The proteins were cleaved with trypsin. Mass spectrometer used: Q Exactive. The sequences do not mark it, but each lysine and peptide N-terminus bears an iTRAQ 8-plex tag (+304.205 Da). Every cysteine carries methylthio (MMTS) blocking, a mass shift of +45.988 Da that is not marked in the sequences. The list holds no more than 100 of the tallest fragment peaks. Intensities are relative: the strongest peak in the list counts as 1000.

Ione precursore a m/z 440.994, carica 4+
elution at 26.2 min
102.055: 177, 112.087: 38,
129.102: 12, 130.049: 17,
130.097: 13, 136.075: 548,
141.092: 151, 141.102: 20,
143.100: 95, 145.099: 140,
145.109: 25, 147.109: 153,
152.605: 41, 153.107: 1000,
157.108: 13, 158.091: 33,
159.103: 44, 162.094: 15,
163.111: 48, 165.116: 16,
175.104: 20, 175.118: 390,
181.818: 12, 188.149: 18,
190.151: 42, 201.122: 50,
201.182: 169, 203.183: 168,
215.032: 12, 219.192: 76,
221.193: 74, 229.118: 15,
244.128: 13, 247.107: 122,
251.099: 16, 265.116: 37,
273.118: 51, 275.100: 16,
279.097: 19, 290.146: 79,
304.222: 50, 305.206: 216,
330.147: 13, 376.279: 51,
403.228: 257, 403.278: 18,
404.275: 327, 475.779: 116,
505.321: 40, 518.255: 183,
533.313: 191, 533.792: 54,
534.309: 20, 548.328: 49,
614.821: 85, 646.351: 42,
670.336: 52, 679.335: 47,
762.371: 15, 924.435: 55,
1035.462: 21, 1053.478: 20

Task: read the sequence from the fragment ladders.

From precursor m/z 440.994 and charge 4+, the neutral mass comes to 1759.947 Da.

y ladder (C-terminus first), start = water + proton (19.018):
y1 175.118: +156.100 = R
y2 290.146: +115.028 = D
y3 403.228: +113.082 = L/I
y4 518.255: +115.027 = D
What is left from the last y ion to MH+: 1242.70 = residues left unassigned

The b series is read from the N-terminus and starts from a proton (1.007):
b1 404.275: +403.268 = V with the terminal +304.21
b2 533.313: +129.038 = E

Given the precursor mass, the b ion at 533.313 and the y ion at 518.255 break bonds that are 710.39 apart: residues left unassigned

These singly charged ions give only part of the sequence: VE<gap 710.39>DLDR. L is written for L/I.

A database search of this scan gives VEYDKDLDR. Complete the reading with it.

Gap 710.39 -> YDK[+304.2054] (710.391)
Peptide mass: 1759.957 Da (calculated).

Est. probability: 0.99
Labelled peaks:
136.08: Y immonium
175.12: y1
404.28: b1
403.23: y3
533.31: b2
518.26: y4
102.06: E immonium
475.78: y5(2+)
614.82: y7(2+)
290.15: y2
670.34: y8-H2O(2+)
273.12: y2-NH3
376.28: a1
201.12: int. DL-CO
548.33: int. DK
679.34: y8(2+)
505.32: a2
112.09: R-NH3 immonium
158.09: y1-NH3
279.10: int. YD
251.10: int. YD-CO
229.12: int. DL
157.11: y1-H2O